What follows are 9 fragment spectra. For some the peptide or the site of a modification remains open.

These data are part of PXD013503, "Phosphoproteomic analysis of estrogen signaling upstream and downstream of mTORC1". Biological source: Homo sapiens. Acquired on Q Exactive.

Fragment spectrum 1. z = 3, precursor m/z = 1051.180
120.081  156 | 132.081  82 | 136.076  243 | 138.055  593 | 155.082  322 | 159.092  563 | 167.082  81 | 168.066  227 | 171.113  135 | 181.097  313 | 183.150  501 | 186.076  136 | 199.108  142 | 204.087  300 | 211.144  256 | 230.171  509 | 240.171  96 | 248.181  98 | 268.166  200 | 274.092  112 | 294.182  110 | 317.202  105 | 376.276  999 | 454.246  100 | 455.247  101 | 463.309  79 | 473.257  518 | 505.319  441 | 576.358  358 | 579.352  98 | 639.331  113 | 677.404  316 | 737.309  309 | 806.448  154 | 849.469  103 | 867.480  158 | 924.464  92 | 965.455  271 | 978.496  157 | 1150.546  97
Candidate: unknown

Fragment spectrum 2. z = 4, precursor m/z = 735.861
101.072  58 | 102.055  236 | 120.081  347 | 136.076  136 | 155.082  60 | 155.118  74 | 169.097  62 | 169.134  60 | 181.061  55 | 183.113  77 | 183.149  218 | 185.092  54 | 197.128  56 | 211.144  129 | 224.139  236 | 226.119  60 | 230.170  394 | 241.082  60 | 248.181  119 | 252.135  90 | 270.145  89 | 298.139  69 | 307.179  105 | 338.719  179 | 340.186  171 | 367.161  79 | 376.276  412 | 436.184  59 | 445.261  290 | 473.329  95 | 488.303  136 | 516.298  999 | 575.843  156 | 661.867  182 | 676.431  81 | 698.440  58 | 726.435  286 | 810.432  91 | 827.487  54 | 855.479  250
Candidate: none found

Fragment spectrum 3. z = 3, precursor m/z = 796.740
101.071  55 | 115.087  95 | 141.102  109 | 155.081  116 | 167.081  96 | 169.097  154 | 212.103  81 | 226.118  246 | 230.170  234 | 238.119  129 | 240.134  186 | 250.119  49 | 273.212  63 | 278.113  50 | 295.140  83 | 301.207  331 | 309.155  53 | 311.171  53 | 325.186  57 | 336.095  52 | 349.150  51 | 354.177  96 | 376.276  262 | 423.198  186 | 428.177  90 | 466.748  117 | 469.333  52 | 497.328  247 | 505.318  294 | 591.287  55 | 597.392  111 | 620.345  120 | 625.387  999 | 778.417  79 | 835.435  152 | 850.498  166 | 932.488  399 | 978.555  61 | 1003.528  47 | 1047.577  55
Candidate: (tmt)-APVQPQQS(ph)PAAAPGGTDEK(tmt) via the M+1 peak, probability 99%
Elemental formula: C94[13C]8H166N25[15N]2O36P | Intensity explained: 86% | From protein: 26S proteasome non-ATPase regulatory subunit 2 (PSMD2, Q13200) | Position in protein: 9-27
Peak identities: 101.071 [imm. Q], 141.102 [internal PA-CO], 155.081 [internal PG], 169.097 [internal PA], 212.103 [internal PGG], 226.118 [internal QP], 230.170 [whole tag], 240.134 [internal PAA], 273.212 [a1], 301.207 [b1], 311.171 [internal PAAA], 325.186 [internal PVQ], 336.095 [internal S(ph)PA], 354.177 [internal QPQ], 376.276 [y1], 428.177 [internal PGGTD], 466.748 [y7++], 469.333 [a3], 497.328 [b3], 505.318 [y2], 597.392 [a4], 620.345 [y3], 625.387 [b4], 778.417 [y5], 835.435 [y6], 850.498 [b6], 932.488 [y7], 978.555 [b7], 1003.528 [y8], 1047.577 [b8-H3PO4]

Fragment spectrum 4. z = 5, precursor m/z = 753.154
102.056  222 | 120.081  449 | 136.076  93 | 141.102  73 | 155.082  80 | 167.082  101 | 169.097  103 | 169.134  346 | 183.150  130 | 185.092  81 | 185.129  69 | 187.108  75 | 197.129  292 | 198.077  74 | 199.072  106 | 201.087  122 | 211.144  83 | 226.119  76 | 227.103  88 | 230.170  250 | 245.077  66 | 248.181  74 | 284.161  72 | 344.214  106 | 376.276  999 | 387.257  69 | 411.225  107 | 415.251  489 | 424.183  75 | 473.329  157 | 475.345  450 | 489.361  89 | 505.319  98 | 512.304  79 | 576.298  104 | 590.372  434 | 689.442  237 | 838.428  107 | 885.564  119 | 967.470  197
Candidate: unidentified

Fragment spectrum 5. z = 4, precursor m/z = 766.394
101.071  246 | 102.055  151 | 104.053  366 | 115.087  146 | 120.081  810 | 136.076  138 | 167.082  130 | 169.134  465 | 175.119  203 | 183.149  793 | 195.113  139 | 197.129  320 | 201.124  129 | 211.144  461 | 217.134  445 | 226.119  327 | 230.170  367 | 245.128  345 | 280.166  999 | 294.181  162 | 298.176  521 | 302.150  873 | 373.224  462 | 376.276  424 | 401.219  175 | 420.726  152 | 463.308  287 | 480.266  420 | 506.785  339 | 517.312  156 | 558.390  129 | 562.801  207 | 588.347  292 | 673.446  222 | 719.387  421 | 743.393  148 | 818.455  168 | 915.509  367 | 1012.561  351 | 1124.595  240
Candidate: no reliable match

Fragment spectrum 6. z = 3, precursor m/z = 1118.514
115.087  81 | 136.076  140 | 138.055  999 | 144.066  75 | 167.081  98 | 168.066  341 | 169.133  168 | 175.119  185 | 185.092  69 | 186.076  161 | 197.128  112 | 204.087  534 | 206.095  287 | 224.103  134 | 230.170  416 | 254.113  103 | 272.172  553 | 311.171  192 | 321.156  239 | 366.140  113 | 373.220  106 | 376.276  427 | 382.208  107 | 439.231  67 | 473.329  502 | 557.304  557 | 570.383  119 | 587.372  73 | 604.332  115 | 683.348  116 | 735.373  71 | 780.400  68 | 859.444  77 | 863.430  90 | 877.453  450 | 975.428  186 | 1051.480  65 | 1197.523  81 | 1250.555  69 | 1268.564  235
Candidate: unassigned

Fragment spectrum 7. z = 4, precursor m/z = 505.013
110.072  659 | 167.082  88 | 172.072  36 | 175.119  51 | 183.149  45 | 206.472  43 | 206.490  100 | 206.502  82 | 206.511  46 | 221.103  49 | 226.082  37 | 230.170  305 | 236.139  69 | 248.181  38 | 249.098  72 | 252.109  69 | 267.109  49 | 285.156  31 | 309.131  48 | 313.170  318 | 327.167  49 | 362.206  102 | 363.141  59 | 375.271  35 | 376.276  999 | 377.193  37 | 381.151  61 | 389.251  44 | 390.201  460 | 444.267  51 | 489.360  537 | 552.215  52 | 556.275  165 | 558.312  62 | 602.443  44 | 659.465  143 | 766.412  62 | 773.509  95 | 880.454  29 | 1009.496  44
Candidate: (tmt)-C(cam)PS(ph)PINEHNGLIK(tmt), probability 99%
Elemental formula: C79[13C]8H144N21[15N]2O27PS | Intensity explained: 76% | From protein: Fibronectin type-III domain-containing protein 3A (FNDC3A, Q9Y2H6) | Position in protein: 211-223
Peak identities: 110.072 [imm. H], 172.072 [internal NG], 230.170 [whole tag], 249.098 [internal EH-H2O], 252.109 [internal HN], 267.109 [internal EH], 285.156 [internal NGL], 309.131 [internal HNG], 362.206 [a1], 363.141 [internal NEH-H2O], 376.276 [y1], 381.151 [internal NEH], 390.201 [b1], 489.360 [y2], 556.275 [b3-H3PO4], 602.443 [y3], 659.465 [y4], 766.412 [b5-H3PO4], 773.509 [y5], 880.454 [b6-H3PO4], 1009.496 [b7-H3PO4]

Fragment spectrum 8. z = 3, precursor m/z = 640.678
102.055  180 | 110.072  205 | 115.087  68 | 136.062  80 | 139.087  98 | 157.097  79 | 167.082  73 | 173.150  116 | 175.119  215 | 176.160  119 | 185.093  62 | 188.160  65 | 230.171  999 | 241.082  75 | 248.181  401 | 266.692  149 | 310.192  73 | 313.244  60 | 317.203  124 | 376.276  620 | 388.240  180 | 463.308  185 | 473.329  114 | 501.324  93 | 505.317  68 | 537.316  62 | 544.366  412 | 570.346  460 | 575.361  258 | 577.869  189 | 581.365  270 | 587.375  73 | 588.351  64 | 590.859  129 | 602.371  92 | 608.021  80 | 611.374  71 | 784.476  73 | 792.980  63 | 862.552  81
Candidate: (tmt)-SALS(ph)PSK(tmt)S(ph)PAK(tmt), probability 70% / (tmt)-SALS(ph)PS(ph)K(tmt)SPAK(tmt), probability 25%
Localization is not certain.
Peak identities, assuming the first: 230.171 [whole tag], 317.203 [b1], 376.276 [y1], 388.240 [b2], 473.329 [a3], 501.324 [b3], 544.366 [y3], 570.346 [b4-H3PO4], 577.869 [y7-H3PO4++], 608.021 [prec-H3PO4+++]

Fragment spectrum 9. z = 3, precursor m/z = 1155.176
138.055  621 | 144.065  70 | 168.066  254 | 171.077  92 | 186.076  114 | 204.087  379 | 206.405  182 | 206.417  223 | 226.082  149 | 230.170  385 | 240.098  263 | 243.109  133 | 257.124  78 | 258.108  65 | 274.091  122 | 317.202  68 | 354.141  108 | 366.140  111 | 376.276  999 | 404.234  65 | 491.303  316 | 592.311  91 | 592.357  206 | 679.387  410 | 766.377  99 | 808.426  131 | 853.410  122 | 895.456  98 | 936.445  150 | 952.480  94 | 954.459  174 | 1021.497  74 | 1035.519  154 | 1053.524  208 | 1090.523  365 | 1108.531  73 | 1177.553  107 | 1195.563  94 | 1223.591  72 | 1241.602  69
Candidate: (tmt)-SSSTSSSTVTSSAGSEQQNQSSS(ph)GSESTDK(tmt), probability 80% / (tmt)-SSSTSSSTVTSSAGSEQQNQSS(ph)SGSESTDK(tmt), probability 15%
Localization is not certain.
From protein: RING1 and YY1-binding protein (RYBP, Q8N488) | Position in protein: 179-208
Peak identities, assuming the first: 230.170 [whole tag], 240.098 [internal EQ-H2O], 243.109 [internal QN], 257.124 [internal QQ], 258.108 [internal EQ], 317.202 [b1], 376.276 [y1], 404.234 [b2], 491.303 [y2], 592.311 [b4], 679.387 [y4], 766.377 [b6], 808.426 [y5], 853.410 [b7], 895.456 [y6], 936.445 [b8-H2O], 952.480 [y7], 954.459 [b8], 1021.497 [y8-H3PO4], 1035.519 [b9-H2O], 1053.524 [b9], 1108.531 [y9-H3PO4], 1195.563 [y10-H3PO4], 1223.591 [b11-H2O], 1241.602 [b11]